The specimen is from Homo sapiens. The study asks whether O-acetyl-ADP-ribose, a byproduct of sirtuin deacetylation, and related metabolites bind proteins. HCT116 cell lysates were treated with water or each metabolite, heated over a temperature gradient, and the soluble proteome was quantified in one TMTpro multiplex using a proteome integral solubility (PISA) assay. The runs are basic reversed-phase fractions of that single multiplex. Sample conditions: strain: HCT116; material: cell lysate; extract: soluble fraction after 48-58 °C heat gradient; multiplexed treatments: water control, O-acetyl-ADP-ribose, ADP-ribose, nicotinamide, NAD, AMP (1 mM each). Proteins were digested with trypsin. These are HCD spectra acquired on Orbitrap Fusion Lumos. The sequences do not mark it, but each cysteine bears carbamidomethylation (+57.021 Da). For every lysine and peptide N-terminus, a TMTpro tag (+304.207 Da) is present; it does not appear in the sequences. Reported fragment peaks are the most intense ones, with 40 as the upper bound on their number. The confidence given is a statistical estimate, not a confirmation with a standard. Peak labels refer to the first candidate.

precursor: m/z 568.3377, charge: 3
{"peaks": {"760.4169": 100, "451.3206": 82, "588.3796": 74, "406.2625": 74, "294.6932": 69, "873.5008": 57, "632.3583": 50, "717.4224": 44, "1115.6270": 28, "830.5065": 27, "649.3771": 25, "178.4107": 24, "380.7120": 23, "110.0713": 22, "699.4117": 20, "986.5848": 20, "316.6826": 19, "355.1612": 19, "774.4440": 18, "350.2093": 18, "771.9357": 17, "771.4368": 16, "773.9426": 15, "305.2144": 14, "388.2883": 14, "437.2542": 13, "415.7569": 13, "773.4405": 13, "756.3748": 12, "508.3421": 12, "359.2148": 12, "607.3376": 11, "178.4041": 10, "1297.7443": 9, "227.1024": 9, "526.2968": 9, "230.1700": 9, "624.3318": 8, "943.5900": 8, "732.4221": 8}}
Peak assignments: 451.3206 y1+ | 588.3796 y2+ | 294.6932 y2++ | 717.4224 y3+ | 359.2148 y3++ | 830.5065 y4+ | 415.7569 y4++ | 943.5900 y5+ | 1297.7443 y8+ | 649.3771 y8++ | 406.2625 b1+ | 632.3583 b3+ | 760.4169 b4+ | 873.5008 b5+ | 986.5848 b6+ | 1115.6270 b7+ | 699.4117 y3-H2O+ | 350.2093 y3-H2O++ | 732.4221 a4+ | 227.1024 internal-PE | 355.1612 internal-PEQ | 110.0713 imm H | 305.2144 whole tag
Leading candidate: TPEQLLEHK - high
Modified residues: only the fixed ones
Molecular formula: C64[13C]14H129N15[15N]4O22
Monoisotopic mass: 1701.9911 Da
Backbone bonds with an ion: 7 of 8
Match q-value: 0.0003
Measured neutral mass: 1701.991 Da
Stretches of unproven order: P2-E3